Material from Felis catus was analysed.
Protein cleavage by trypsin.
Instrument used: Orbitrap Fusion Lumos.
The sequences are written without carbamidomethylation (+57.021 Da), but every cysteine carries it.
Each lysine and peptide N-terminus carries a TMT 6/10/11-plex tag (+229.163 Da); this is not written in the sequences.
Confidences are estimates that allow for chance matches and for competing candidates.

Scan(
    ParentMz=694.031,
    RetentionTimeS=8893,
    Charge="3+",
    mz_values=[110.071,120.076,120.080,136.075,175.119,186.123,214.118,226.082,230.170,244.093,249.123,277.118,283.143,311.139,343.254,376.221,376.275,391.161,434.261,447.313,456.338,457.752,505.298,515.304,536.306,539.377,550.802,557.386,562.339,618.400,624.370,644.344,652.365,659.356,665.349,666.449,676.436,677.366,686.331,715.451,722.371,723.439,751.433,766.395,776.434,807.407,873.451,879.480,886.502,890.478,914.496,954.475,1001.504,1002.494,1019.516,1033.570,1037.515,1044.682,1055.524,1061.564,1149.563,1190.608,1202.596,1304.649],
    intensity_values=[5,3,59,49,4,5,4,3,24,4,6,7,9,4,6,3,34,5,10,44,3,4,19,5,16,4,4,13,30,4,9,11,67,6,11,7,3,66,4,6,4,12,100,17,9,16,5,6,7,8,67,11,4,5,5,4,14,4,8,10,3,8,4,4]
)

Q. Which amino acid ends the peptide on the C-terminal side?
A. K (lysine).

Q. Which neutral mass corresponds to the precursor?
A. Take the m/z, subtract 1.00728, multiply what remains by 3, and you get 2079.071 Da.

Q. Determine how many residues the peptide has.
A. The peptide has 14 residues.

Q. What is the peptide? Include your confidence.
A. GFAFVYFENVDDAK
Assignment confidence: 0.99

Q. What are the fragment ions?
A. {"F immonium": 120.080, "Y immonium": 136.075, "int NV-CO": 186.123, "int NV": 214.118, "int EN-H2O": 226.082, "tag ion": 230.170, "int EN": 244.093, "int FE-CO": 249.123, "int FE": 277.118, "int YF-CO": 283.143, "int YF": 311.139, "y1": 376.275, "int FEN": 391.161, "b2": 434.261, "y2": 447.313, "b3": 505.298, "y3": 562.339, "a4": 624.370, "b4": 652.365, "y4-H2O": 659.356, "y4": 677.366, "a5": 723.439, "b5": 751.433, "y5": 776.434, "y6-NH3": 873.451, "a6": 886.502, "y6": 890.478, "b6": 914.496, "y7-H2O": 1001.504, "y7-NH3": 1002.494, "y7": 1019.516, "a7": 1033.570, "b7": 1061.564, "y8-NH3": 1149.563, "b8": 1190.608, "b9": 1304.649}

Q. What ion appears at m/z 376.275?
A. m/z 376.275 corresponds to y1, i.e. the last residue (K), charge 1+.